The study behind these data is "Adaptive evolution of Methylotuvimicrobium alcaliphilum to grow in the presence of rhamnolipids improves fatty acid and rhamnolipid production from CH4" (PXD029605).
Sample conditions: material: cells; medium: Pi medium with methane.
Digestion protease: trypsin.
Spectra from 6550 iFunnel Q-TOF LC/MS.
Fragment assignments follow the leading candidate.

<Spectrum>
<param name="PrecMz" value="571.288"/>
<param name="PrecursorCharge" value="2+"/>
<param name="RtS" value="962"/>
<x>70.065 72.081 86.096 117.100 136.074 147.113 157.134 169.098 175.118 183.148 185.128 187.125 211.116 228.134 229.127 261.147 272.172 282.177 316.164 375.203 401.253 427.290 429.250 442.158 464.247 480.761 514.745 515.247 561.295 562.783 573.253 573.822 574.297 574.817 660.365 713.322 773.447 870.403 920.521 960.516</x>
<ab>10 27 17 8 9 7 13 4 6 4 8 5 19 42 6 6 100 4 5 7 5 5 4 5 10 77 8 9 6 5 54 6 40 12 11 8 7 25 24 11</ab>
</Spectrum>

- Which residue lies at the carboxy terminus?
  R, arginine.

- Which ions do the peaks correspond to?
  {"y1 +R": 175.118, "y2 +P": 272.172, "y6": 713.322, "y9^2 +PAF": 514.745, "b4": 429.250, "b8": 870.403, "a2": 183.148, "a4": 401.253, "internal PAF": 316.164, "internal PNDD": 442.158, "P immonium": 70.065, "L/I immonium": 86.096, "y9^2 iso1": 515.247}

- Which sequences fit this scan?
  IPAFPNDDPR
Certainty: probable